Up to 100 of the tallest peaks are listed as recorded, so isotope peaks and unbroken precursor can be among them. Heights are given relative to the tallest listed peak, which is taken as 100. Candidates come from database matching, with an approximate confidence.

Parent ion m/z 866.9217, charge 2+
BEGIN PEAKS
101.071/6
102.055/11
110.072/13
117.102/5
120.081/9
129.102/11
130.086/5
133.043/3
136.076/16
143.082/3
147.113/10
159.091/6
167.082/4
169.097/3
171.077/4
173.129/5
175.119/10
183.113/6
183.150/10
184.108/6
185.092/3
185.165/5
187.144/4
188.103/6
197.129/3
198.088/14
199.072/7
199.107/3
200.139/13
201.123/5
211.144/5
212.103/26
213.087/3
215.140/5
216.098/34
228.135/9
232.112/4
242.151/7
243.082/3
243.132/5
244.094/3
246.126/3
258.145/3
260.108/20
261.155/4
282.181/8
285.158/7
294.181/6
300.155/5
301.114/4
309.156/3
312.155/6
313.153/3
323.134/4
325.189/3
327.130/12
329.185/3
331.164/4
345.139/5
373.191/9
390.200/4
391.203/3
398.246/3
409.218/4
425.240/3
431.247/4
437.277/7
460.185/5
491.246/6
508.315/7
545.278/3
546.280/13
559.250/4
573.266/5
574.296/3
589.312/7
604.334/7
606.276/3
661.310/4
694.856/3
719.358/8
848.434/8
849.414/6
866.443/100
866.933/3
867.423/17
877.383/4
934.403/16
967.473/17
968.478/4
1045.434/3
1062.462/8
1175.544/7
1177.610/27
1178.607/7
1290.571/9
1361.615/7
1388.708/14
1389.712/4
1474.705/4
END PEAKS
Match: NTEPNPITFDLTNEK, probability 99%
Calculated monoisotopic mass: 1731.8315 Da
Matched intensity: 32%
Source protein: Rho GDP-dissociation inhibitor (RDI1, Q12434)
Position in protein: 76-90
Organism: Saccharomyces cerevisiae
Peptide ends: one end was not made by the enzyme
Assigned peaks:
147.113	y1+
390.200	y3+
491.246	y4+
604.334	y5+
719.358	y6+
967.473	y8+
1177.610	y10+
589.312	y10++
1388.708	y12+
694.856	y12++
216.098	b2+
345.139	b3+
129.102	y1-H2O+
130.086	y1-NH3+
258.145	y2-H2O+
198.088	b2-H2O+
199.072	b2-NH3+
327.130	b3-H2O+
849.414	b8-H2O+
188.103	a2+
309.156	internal PNP
325.189	internal NPI
329.185	internal LTN
102.055	E immonium
120.081	F immonium
968.478	y8+ isotope
1178.607	y10+ isotope
1389.712	y12+ isotope

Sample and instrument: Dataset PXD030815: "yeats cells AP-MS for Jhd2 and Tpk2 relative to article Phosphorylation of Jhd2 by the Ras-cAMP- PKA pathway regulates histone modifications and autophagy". The sample was sourced from Saccharomyces cerevisiae. Recorded for this sample: material: affinity-purified protein complexes from cell lysate; medium: YPD rich medium; time: grown to OD600 1.0; extract: anti-FLAG or IgG bead affinity purification, on-bead trypsin digest. Proteolysis was carried out with trypsin. The spectra come from Q Exactive HF, and fragmentation was by HCD.